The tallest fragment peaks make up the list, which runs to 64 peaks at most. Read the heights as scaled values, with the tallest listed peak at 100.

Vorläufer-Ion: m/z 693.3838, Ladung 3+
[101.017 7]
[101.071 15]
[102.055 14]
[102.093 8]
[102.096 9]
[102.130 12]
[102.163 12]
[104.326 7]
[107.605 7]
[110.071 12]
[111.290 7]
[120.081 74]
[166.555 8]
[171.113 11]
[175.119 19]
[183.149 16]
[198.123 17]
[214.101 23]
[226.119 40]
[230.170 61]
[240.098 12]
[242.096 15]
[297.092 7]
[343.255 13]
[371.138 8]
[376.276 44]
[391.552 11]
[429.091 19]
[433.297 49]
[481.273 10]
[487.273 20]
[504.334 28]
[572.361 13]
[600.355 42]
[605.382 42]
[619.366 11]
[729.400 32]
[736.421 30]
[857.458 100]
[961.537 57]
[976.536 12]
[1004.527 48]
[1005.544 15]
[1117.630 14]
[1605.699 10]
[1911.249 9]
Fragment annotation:
- 376.28: y1+
- 433.30: y2+
- 504.33: y3+
- 605.38: y4+
- 736.42: y5+
- 961.54: y7+
- 481.27: y7++
- 487.27: b2+
- 600.36: b3+
- 729.40: b4+
- 857.46: b5+
- 1004.53: b6+
- 572.36: a3+
- 976.54: a6+
- 198.12: int PQ-CO
- 226.12: int PQ
- 101.07: imm Q
- 102.06: imm E
- 120.08: imm F
- 230.17: intact tag
Proposed sequence: [+229.1629]-EQIEQFIPQMTAGK[+229.1629]
How sure: confident
Elemental formula: C87[13C]8H154N20[15N]2O27S
Monoisotopic mass: 2077.1284 Da
Error: +0.6 ppm
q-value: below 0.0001
Order not shown by the fragments: E1-Q2, P8-Q9

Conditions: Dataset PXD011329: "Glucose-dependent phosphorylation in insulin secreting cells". Taxon: Rattus norvegicus. Conditions of this sample: strain: INS-1E; material: cell lysate; medium: Krebs-Ringer bicarbonate HEPES buffer; multiplexed conditions: high glucose 16.7 mM and low glucose 2.5 mM at 5, 30 and 60 min. Proteolysis was carried out with trypsin. Which instrument? LTQ Orbitrap Elite.